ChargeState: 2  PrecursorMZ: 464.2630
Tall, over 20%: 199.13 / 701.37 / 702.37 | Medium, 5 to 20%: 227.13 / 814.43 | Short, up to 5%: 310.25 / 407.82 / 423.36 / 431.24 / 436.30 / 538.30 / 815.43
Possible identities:
1) IIYDLYK [0.99]
Modified residues: none; Chemical formula: C46H70N8O12; Precursor mass error: +0.1 ppm; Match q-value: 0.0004; Source protein: Glycerol-3-phosphate dehydrogenase (glpD, Q5ZZV1); Position in protein: 107-113; Species: Mesomycoplasma hyopneumoniae; Order taken from the database: Y6-K7
Fragment assignments: 701.37 y_5 | 702.37 y_5 isotope | 199.13 a_2 | 227.13 b_2 | 814.43 y_6 | 538.30 y_4 | 815.43 y_6 isotope | 423.36 y_3 | 310.25 y_2

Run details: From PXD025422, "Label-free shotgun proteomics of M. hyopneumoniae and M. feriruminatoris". The study covers Mesomycoplasma hyopneumoniae 232 and Mycoplasma feriruminatoris. Washed cell pellets lysed in urea or SDS (FASP) buffer, reduced, alkylated, digested with Lys-C then trypsin, C18 desalted; nanoLC C18 120 min gradient on LTQ-Orbitrap Velos Pro, positive DDA top-20 CID. Recorded for this sample: strain: 232; material: cells; medium: Hayflick medium without glucose with 0.5% sodium pyruvate; time: 48 h growth. Protease: trypsin. Fragmentation was carried out by CID, with LTQ Orbitrap Velos as the instrument. MS2 resolution: low (0.5 m/z tolerance).